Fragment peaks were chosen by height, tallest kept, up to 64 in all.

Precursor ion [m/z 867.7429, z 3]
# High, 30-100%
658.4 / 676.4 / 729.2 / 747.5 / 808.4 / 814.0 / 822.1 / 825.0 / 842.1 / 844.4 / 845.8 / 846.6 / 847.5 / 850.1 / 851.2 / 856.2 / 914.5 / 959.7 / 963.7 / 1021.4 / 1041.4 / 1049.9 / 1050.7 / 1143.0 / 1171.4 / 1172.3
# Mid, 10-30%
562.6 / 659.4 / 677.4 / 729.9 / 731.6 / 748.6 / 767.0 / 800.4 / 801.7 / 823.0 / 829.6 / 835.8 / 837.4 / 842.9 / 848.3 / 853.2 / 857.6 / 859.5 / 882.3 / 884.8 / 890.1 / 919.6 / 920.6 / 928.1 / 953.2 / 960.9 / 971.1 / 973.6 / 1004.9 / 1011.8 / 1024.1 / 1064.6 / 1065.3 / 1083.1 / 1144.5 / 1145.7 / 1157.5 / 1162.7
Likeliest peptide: FIGWGTTDDGKDYWIVANSWNR
Certainty: 99%
Alternatives: none found
Modifications: none | Chemical formula: C120H165N31O35 | Theoretical neutral mass: 2600.2084 Da | Precursor mass error: -0.6 ppm | Explained intensity: 39% | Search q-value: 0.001 | Precursor neutral mass: 2600.207 Da
Matched peaks: y18++ (1049.9) | y20++ (1171.4) | y6 (747.5) | y5 (676.4) | b17++ (963.7) | y7 (846.6) | b14++ (822.1) | y8 (959.7) | y17++ (1021.4) | y19++ (1143.0) | b13++ (729.2) | y5 13C (677.4) | y8 13C (960.9) | y6 13C (748.6) | b20++ (1157.5) | b18-H2O++ (1011.8) | b16++ (928.1)

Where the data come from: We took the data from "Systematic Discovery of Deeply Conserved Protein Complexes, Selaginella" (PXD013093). Sample: Selaginella moellendorffii. Digested with trypsin. Acquisition was done on Orbitrap Fusion Lumos. Fragment m/z values are accurate only to about 0.5.